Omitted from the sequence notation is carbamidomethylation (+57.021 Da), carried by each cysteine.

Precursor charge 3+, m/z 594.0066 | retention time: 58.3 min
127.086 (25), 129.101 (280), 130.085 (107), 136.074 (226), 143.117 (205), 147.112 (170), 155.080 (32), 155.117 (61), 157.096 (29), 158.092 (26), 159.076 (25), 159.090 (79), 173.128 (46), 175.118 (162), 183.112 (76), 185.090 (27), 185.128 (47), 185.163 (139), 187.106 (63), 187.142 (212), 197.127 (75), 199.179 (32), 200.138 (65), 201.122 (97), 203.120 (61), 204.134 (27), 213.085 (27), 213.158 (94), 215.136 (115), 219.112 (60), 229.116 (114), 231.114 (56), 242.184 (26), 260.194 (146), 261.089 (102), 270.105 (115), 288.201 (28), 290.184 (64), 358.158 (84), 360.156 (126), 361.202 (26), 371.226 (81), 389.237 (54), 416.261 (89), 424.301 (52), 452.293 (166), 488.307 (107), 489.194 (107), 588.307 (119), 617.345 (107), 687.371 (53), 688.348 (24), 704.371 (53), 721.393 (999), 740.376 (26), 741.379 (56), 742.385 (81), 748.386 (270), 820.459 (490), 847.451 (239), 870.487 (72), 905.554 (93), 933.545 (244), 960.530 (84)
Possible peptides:
* RPVVPGDVLVMEVEIK, 99%
Modified residues: none; Molecular formula: C80H138N20O23S; Share of listed intensity explained: 70%; Cleavages seen: 10 of 15; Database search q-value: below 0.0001; Source protein: 3-hydroxyacyl-[acyl-carrier-protein] dehydratase (PTTT1_LOCUS49692, A0A8J9SHF7); Protein positions: 148-163; Species: Phaeodactylum tricornutum; Stretches of unproven order: R1-V4, P5-D7
Fragment ions:
| m/z | ion |
|---|---|
| 721.393 | b(7) |
| 820.459 | b(8) |
| 129.101 | y(1)-H2O |
| 748.386 | y(6) |
| 933.545 | b(9) |
| 847.451 | y(7) |
| 147.112 | y(1) |
| 452.293 | b(4) |
| 260.194 | y(2) |
| 185.163 | VL-CO internal |
| 360.156 | VME internal |
| 270.105 | PGD internal |
| 229.116 | EV internal |
| 488.307 | y(4) |
| 489.194 | MEVE internal |
| 130.085 | y(1)-NH3 |
| 617.345 | y(5) |
| 261.089 | ME internal |
| 201.122 | EV-CO internal |
| 213.158 | VL internal |
| 905.554 | a(9) |
| 960.530 | y(8) |
| 358.158 | EVE internal |
| 371.226 | y(3)-H2O |
| 197.127 | PV internal |
| 203.120 | VM-CO internal |
| 231.114 | VM internal |
| 389.237 | y(3) |
| 687.371 | b(13)-H2O++ |
| 704.371 | b(7)-NH3 |
| 424.301 | a(4) |
| 155.080 | PG internal |
| 361.202 | b(7)++ |
| 242.184 | y(2)-H2O |
| 127.086 | PG-CO internal |

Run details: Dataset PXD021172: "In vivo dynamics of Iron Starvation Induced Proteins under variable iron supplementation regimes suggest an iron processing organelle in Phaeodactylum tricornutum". The analysed material came from Phaeodactylum tricornutum. Sample conditions: material: cells. Cleavage enzyme: trypsin. Spectra were acquired on Q Exactive Plus.